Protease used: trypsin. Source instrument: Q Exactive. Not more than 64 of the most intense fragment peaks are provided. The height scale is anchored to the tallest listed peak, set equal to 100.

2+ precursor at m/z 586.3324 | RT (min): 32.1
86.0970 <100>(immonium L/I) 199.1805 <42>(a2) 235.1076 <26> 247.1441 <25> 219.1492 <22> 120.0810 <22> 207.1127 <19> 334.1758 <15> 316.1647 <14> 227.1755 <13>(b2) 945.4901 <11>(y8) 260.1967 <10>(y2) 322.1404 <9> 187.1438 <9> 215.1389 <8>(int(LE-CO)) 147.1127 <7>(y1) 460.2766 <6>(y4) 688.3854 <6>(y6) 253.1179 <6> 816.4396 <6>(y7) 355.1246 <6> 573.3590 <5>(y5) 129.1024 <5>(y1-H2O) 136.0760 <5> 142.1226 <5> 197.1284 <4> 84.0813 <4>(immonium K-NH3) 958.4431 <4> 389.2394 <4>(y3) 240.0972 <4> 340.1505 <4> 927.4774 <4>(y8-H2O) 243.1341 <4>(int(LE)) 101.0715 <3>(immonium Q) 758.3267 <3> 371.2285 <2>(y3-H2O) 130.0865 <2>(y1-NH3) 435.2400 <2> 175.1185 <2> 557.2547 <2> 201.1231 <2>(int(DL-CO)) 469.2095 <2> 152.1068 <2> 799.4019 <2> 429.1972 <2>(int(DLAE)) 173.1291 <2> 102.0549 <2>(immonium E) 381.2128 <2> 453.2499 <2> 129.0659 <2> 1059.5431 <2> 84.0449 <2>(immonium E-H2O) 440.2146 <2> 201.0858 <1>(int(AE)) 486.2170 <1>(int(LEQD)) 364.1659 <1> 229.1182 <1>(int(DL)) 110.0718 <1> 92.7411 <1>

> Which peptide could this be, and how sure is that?
ILEQDLAELK
Confidence: 0.99
Not ruled out: -

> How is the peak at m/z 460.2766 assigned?
m/z 460.2766 is due to y4, that is, the last 4 residues (AELK), charge 1+.

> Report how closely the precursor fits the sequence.
Theoretical m/z = 586.3321, thus error = +0.5 ppm.

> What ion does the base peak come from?
You are looking at immonium L/I at m/z 86.0970, which corresponds to the immonium ion of leucine or isoleucine.

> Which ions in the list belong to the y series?
y1, y2, y3, y4, y5, y6, y7 and y8.